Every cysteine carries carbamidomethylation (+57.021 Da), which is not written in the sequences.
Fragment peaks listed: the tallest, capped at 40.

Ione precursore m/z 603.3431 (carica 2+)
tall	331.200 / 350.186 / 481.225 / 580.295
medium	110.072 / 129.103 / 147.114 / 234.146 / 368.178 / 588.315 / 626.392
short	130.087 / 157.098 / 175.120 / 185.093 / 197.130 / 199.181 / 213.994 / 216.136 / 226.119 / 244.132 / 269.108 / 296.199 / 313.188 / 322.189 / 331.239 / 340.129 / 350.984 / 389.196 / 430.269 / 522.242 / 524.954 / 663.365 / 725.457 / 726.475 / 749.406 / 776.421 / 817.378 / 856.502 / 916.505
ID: [+42.0106]-AVHMVPVVPSK (very high)
PTMs: acetylation on the N-terminus
Precursor error: +6.5 ppm
Precursor neutral mass: 1204.672 Da
Annotated peaks:
110.072,imm. H
129.103,y1-H2O
130.087,y1-NH3
147.114,y1
157.098,int. PS-CO
185.093,int. PS
197.130,int. VP
216.136,y2-H2O
234.146,y2
269.108,int. HM
296.199,int. VPV
313.188,y3-H2O
322.189,a3
331.200,y3
350.186,b3
368.178,int. VHM
430.269,y4
481.225,b4
580.295,b5
626.392,y6
725.457,y7
776.421,b7
856.502,y8

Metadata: The sample comes from Homo sapiens. Ions fragmented via HCD.